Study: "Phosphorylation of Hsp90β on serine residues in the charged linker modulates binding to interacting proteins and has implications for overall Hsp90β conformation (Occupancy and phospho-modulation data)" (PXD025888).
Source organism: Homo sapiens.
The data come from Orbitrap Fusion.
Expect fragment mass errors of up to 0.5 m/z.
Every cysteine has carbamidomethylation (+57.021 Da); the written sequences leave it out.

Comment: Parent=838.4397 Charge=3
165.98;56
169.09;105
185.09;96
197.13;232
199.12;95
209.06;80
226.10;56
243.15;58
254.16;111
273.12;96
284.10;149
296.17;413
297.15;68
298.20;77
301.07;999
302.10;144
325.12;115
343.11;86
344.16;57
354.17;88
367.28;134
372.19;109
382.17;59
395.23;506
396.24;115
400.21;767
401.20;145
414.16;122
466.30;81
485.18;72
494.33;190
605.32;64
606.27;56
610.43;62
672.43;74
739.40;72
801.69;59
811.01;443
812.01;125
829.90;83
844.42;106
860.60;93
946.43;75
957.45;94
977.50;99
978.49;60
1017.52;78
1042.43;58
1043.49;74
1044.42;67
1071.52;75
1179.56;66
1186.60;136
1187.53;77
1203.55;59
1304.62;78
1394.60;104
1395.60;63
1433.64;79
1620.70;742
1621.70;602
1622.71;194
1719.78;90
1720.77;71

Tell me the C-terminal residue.
Residue: arginine (R).

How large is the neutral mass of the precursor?
2512.297 Da, calculated as (m/z − 1.00728) × 3.

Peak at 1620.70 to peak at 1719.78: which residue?
The observed gap, 99.08, agrees with the residue mass of valine (V), 99.07.

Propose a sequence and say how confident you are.
#1 YHVPVVVVPEGSASDTHEQAILR[+10.0083] [0.99]

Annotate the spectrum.
b2 at 301.07 | b3 at 400.21 | y15 at 1620.70 | y15 isotope at 1621.70 | y15++ at 811.01 | b2-NH3 at 284.10 | b3 isotope at 401.20 | a3 at 372.19 | y13 at 1394.60 | y8 at 977.50 | a2 at 273.12 | y1 at 185.09 | y16++ at 860.60 | y16 at 1719.78 | y2 at 298.20 | y6 at 739.40 | y16 isotope at 1720.77 | y10 at 1179.56 | y13 isotope at 1395.60 | y5 at 610.43 | y8 isotope at 978.49 | b3-H2O at 382.17

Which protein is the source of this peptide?
Dolichyl-diphosphooligosaccharide--protein glycosyltransferase subunit 2 (RPN2, P04844), residues 267 to 289.

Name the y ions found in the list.
y1, y2, y5, y6, y8, y10, y13, y15 and y16.

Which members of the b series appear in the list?
b2 and b3.